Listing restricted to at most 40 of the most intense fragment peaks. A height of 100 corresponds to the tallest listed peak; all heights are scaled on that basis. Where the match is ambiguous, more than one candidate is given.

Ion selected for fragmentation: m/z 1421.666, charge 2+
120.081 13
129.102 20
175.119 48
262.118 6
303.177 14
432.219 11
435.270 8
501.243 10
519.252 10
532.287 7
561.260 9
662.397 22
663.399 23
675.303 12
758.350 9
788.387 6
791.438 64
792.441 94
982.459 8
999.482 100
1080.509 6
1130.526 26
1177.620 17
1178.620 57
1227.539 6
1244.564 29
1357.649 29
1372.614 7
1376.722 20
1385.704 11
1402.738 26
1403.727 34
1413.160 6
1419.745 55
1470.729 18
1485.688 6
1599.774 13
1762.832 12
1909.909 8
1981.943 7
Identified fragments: none made
Peptide: not identified
Measured neutral mass: 2841.317 Da

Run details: Source organism: Mus musculus. Recorded for this sample: strain: Fh1fl/fl cell line; material: cells; genotype: wild type (Fh1 floxed); time: 48 hours culture; extract: RIME immunoprecipitation, on-bead tryptic digest. enzyme=trypsin. Fragmentation was carried out by HCD, with Q Exactive HF as the instrument.